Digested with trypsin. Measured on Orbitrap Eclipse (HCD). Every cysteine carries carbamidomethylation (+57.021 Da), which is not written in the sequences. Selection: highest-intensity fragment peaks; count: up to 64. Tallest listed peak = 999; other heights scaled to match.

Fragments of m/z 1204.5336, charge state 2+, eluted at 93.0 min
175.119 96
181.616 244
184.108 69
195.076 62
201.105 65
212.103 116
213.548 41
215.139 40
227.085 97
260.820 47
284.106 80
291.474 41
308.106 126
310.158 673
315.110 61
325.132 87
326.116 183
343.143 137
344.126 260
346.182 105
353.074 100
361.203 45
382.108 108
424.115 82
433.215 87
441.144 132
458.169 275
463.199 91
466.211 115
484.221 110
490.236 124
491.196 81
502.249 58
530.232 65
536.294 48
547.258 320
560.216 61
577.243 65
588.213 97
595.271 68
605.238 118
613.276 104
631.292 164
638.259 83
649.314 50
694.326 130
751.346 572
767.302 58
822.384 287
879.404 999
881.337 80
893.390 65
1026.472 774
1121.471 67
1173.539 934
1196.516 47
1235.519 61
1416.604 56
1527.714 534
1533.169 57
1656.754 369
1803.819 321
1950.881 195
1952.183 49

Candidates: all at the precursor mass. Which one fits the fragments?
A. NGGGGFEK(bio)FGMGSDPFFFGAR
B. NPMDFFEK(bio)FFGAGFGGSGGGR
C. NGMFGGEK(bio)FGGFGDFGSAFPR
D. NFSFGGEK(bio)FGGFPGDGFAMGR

B, i.e. NPMDFFEK(bio)FFGAGFGGSGGGR.

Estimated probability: 90%
Fragment ions: 175.119 = y1+; 184.108 = a2+; 195.076 = b2-NH3+; 212.103 = b2+; 325.132 = b3-H2O+; 326.116 = b3-NH3+; 343.143 = b3+; 344.126 = PMD internal; 346.182 = y4+; 433.215 = y5+; 441.144 = b4-NH3+; 458.169 = b4+; 466.211 = EK(bio)-H2O internal; 484.221 = EK(bio) internal; 490.236 = y6+; 491.196 = PMDF internal; 502.249 = K(bio)F internal; 530.232 = y7-NH3+; 547.258 = y7+; 577.243 = a5+; 588.213 = b5-NH3+; 605.238 = b5+; 613.276 = FEK(bio)-H2O internal; 631.292 = FEK(bio) internal; 638.259 = PMDFF internal; 649.314 = K(bio)FF internal; 694.326 = y8+; 751.346 = y9+; 767.302 = PMDFFE internal; 822.384 = y10+; 879.404 = y11+; 1026.472 = y12+; 1173.539 = y13+; 1235.519 = b8+; 1527.714 = y14+; 1656.754 = y15+; 1803.819 = y16+; 1950.881 = y17+